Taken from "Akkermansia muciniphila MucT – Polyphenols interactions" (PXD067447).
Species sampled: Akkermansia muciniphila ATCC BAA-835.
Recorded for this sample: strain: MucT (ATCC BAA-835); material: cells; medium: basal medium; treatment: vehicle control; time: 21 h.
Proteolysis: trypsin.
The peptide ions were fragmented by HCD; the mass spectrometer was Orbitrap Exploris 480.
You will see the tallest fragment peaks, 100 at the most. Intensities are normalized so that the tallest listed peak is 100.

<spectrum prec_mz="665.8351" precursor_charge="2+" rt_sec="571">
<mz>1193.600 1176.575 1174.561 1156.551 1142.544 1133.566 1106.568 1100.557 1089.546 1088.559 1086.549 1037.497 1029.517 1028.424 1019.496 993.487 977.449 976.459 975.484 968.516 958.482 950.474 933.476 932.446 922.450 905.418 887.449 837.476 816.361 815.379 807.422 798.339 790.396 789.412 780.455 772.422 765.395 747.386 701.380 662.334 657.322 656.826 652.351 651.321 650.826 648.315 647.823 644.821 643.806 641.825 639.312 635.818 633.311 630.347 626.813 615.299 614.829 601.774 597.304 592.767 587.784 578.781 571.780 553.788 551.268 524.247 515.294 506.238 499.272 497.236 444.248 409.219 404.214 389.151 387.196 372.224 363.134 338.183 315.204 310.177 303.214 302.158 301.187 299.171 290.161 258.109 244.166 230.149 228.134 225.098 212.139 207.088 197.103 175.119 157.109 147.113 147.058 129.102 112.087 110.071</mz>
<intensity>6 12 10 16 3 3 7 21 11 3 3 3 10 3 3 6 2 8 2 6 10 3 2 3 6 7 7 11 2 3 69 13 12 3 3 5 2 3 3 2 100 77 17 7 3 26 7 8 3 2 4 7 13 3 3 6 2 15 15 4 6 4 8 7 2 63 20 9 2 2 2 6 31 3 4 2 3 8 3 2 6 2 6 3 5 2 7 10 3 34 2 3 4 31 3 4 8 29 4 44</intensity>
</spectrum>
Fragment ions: H immonium 110.07 | R-17 immonium 112.09 | y1-18 157.11 | y1 175.12 | a2 197.10 | b2-18 207.09 | b2 225.10 | b3 338.18 | y7^2+ 404.21 | b4 409.22 | y4-17 499.27 | b5-18 506.24 | b5 524.25 | y10^2+ 553.79 | b11^2+ 578.78 | y11^2+ 597.30 | prec-18^2+ 656.83 | prec-17^2+ 657.32 | y5-17 662.33 | y7-17 790.40 | y7 807.42 | y8-17 905.42 | y8 922.45 | y9-18 975.48 | y9-17 976.46 | y9 993.49 | y10-18 1088.56 | y10-17 1089.55 | y10 1106.57 | b11 1156.55 | y11-17 1176.58 | y11 1193.60
Proposed peptide: HSLADGAYGQRR - confident
Molecular formula: C55H87N21O18
Calculated monoisotopic mass: 1329.6538 Da
Error: +1.4 ppm
Bonds covered: 6 of 11
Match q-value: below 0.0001
Protein match: Galactokinase (Amuc_0969, B2UQR6)
Organism: Akkermansia muciniphila
Observed mass: 1329.656 Da
Order not fixed by the main ion series: G6-R11